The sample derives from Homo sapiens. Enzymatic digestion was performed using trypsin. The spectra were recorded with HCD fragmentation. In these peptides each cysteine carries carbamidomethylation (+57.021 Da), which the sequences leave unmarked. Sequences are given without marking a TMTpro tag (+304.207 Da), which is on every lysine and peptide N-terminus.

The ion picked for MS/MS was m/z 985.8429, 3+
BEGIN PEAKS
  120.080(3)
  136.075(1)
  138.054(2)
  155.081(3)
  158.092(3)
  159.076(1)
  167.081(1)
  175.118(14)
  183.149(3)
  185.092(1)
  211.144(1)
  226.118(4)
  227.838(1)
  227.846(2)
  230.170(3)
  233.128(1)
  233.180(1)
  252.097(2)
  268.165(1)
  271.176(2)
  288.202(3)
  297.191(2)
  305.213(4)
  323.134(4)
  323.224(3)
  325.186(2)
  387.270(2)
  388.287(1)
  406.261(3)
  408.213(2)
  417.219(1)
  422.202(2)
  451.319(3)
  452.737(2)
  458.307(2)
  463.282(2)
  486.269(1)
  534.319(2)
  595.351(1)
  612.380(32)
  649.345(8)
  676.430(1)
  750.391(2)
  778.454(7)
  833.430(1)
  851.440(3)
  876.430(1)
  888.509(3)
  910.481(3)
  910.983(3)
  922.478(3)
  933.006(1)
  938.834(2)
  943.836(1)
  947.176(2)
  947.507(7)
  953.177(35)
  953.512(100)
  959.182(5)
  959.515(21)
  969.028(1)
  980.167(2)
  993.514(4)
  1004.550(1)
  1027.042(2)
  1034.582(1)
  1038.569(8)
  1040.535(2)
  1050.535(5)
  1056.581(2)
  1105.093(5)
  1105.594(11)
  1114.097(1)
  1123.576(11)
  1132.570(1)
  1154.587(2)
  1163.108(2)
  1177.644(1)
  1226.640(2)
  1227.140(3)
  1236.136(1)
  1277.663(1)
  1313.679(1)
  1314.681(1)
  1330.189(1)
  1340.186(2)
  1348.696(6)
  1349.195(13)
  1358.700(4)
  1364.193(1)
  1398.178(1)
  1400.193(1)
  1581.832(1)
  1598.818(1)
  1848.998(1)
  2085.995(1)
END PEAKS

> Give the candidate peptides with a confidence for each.
TGADTTAAGPLFQQRPYPS(+79.97)PGAVLR (confidence 0.99)

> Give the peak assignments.
953.512 [prec-H3PO4^3 M+1], 953.177 [prec-H3PO4^3], 612.380 [y6], 175.118 [y1], 1105.594 [y21-H3PO4^2 M+1], 1123.576 [b19-H3PO4^2], 1038.569 [y10-H3PO4], 649.345 [b4], 778.454 [y8-H3PO4], 1105.093 [y21-H3PO4^2], 1050.535 [b9], 305.213 [intact tag], 226.118 [int(AGP)], 993.514 [b8], 1227.140 [y24-H3PO4^2 M+1], 910.983 [b15^2 M+1], 406.261 [b1], 922.478 [b7], 910.481 [b15^2], 120.080 [Imm-F], 288.202 [y2], 851.440 [b6], 158.092 [y1-NH3], 1040.535 [b17^2], 387.270 [y3], 534.319 [b3], 271.176 [y2-NH3], 325.186 [int(PGAV)], 750.391 [b5], 458.307 [y4], 980.167 [prec-NH3^3], 463.282 [b2], 1226.640 [y24-H3PO4^2], 1236.136 [b22-H3PO4^2], 136.075 [Imm-Y], 268.165 [int(GPL)], 933.006 [y17-H3PO4^2], 595.351 [y6-NH3], 833.430 [b6-H2O], 876.430 [y8], 486.269 [int(PLFQ)]

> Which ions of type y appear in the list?
y1, y2, y3, y4, y6 and y8.

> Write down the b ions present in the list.
b1, b2, b3, b4, b5, b6, b7, b8, b9, b15 and b17.

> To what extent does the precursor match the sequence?
m/z calculated: 985.8398. Resulting error: +3.1 ppm.